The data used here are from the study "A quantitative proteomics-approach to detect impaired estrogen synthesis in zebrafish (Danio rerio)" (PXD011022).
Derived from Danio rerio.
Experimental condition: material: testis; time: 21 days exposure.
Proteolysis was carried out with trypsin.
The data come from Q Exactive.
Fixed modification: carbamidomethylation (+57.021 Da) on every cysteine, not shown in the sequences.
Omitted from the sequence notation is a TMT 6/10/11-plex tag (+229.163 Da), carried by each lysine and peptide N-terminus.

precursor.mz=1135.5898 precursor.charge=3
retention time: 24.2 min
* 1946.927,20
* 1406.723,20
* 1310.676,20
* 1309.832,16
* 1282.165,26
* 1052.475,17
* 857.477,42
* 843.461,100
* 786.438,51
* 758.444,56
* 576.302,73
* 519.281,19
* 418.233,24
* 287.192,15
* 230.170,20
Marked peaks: 857.48 = y16^2+; 287.19 = b1 +G; 418.23 = b2 +M; 519.28 = b3 +T; 576.30 = b4 +G; 786.44 = b6 +PI; 843.46 = b7 +G; 1406.72 = b14; 758.44 = a6; 230.17 = intact tag
First choice: GMTGPIGPP(+15.99)GPAGAP(+15.99)GDKGESGAQGLVGPTGAR
Certainty: doubtful